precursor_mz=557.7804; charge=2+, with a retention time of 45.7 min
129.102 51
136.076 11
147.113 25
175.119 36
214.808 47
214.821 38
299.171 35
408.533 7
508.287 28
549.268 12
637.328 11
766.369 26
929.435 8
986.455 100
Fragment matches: 136.076 immonium Y; 175.119 y1; 508.287 y4; 549.268 precursor-NH3++; 637.328 y5; 766.369 y6; 929.435 y7; 986.455 y8
Leading candidate: KGYEEGYLR
Estimated confidence: 99%
Modifications: none
Precursor error: +0.7 ppm
Share of listed intensity explained: 53%
Source protein: Fumarate hydratase, alpha subunit (NAMH_1233, B9L5I8)
Position in protein: 99-107

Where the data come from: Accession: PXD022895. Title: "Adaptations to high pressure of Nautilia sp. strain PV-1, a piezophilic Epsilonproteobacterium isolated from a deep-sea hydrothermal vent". Source organism: Nautilia sp. PV-1. Sample details: strain: PV-1; material: cells; genome: NZ_CP026530. The sample was digested using trypsin. MS/MS acquired on Q Exactive HF.